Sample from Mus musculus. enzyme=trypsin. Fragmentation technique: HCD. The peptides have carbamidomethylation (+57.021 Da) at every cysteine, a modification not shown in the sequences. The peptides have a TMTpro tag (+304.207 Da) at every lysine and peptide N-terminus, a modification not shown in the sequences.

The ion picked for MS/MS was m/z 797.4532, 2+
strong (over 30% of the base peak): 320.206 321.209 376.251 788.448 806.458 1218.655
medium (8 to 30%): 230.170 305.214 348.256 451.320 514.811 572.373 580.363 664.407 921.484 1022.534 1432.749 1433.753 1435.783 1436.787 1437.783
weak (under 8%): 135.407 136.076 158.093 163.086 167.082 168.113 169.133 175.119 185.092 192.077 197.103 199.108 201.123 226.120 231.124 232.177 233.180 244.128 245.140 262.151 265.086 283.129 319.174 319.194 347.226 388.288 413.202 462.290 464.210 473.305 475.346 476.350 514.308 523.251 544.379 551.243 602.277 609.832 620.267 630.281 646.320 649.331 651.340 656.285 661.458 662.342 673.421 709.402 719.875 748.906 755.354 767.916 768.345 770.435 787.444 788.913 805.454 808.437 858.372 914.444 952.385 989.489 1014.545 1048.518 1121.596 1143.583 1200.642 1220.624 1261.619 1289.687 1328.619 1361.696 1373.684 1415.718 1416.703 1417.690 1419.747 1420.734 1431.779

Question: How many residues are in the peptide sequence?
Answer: A total of 9 residues.

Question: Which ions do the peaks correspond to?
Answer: 451.320 (y1), 580.363 (y2), 709.402 (y3), 806.458 (y4), 921.484 (y5), 1022.534 (y6), 1121.596 (y7), 1218.655 (y8), 609.832 (y8^2), 376.251 (b1), 473.305 (b2), 572.373 (b3), 673.421 (b4), 788.448 (b5), 1014.545 (b7), 1143.583 (b8), 1200.642 (y8-H2O), 770.435 (b5-H2O), 348.256 (a1), 544.379 (a3), 201.123 (internal VT), 413.202 (internal PVTD), 305.214 (cleaved tag)

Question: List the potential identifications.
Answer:
1) APVTDPEEK - 0.99